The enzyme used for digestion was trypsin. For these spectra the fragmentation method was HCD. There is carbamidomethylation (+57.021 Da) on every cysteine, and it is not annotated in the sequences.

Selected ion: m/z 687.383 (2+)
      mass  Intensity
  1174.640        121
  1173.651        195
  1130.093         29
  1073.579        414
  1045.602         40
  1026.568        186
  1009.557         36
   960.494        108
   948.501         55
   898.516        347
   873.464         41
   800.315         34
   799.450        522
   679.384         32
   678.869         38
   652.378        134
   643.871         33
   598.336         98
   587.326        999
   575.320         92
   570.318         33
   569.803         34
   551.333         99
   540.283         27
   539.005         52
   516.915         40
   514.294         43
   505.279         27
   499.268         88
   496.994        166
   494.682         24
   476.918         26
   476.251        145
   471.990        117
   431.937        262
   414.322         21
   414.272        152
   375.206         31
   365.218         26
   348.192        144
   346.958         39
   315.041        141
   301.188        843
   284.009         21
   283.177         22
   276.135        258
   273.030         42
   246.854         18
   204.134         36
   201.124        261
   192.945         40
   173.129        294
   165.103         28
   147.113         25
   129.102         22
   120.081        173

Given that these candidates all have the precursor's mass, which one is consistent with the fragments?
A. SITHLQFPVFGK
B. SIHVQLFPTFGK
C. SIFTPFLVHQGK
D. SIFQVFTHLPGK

D fits best.

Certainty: confident, 99%
Assigned peaks: immonium F at 120.081; y1-18 at 129.102; y1 at 147.113; a2 at 173.129; b2 at 201.124; y2 at 204.134; int. FQ at 276.135; y3-18 at 283.177; y3 at 301.188; b3 at 348.192; int. FQV at 375.206; y4 at 414.272; b4 at 476.251; int. FTHL at 499.268; y9-17^2 at 505.279; y5 at 551.333; b5 at 575.320; y10^2 at 587.326; y11^2 at 643.871; y6 at 652.378; precursor-17^2 at 678.869; y7 at 799.450; y8 at 898.516; b8 at 960.494; y9-17 at 1009.557; y9 at 1026.568; b9 at 1073.579; y10 at 1173.651